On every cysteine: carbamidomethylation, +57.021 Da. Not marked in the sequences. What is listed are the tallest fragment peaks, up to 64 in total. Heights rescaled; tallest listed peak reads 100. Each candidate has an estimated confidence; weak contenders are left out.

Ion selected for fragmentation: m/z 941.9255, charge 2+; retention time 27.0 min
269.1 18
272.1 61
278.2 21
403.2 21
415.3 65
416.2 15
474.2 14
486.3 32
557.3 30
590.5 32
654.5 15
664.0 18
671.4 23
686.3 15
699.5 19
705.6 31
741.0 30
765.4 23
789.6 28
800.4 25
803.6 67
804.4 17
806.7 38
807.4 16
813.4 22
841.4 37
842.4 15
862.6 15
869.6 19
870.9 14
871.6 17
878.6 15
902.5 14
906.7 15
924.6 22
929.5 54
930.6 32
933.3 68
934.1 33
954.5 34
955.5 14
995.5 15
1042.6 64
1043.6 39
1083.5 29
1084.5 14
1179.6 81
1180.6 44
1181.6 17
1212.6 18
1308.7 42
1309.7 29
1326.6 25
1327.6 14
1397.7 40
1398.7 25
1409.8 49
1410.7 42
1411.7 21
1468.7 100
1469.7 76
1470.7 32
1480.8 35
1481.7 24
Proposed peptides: {"AAEMATEHLEENAAHMK": 0.99}
PTMs: none | Elemental formula: C77H123N23O28S2 | Precursor mass error: +0.8 ppm | Backbone bonds with an ion: 14 of 16 | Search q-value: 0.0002 | Neutral mass: 1881.836 Da | Stretches of unproven order: A2-E3, M16-K17
Annotation:
  272.1 b3
  278.2 y2
  403.2 b4
  415.3 y3
  416.2 y3 iso1
  474.2 b5
  486.3 y4
  557.3 y5 or b6-H2O
  590.5 y10(2+)
  664.0 b12(2+)
  671.4 y6
  686.3 b7-H2O
  699.5 b13(2+)
  705.6 y12(2+)
  741.0 y13(2+)
  800.4 y7
  803.6 b15(2+)
  806.7 y14(2+)
  813.4 a8
  841.4 b8
  842.4 b8 iso1
  906.7 y16(2+)
  929.5 y8
  930.6 y8 iso1
  933.3 precursor-H2O(2+)
  954.5 b9
  955.5 b9 iso1
  1042.6 y9
  1043.6 y9 iso1
  1083.5 b10
  1084.5 b10 iso1
  1179.6 y10
  1180.6 y10 iso1
  1212.6 b11
  1308.7 y11
  1309.7 y11 iso1
  1326.6 b12
  1327.6 b12 iso1
  1397.7 b13
  1398.7 b13 iso1
  1409.8 y12
  1410.7 y12 iso1
  1468.7 b14
  1469.7 b14 iso1
  1480.8 y13
  1481.7 y13 iso1

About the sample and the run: An anaerobic enrichment culture dominated by Acetobacterium wieringae (with a minor Comamonas sp.) was grown on H2/bicarbonate with or without isoprene to find proteins involved in isoprene reduction to methylbutene. Label-free comparative metaproteomics of replicate cultures from both conditions was combined with metagenome-assembled genomes. The proteins had been digested by trypsin. MS/MS on Orbitrap Fusion Lumos, fragmentation by HCD. The fragment scans are low resolution (about ±0.5 m/z).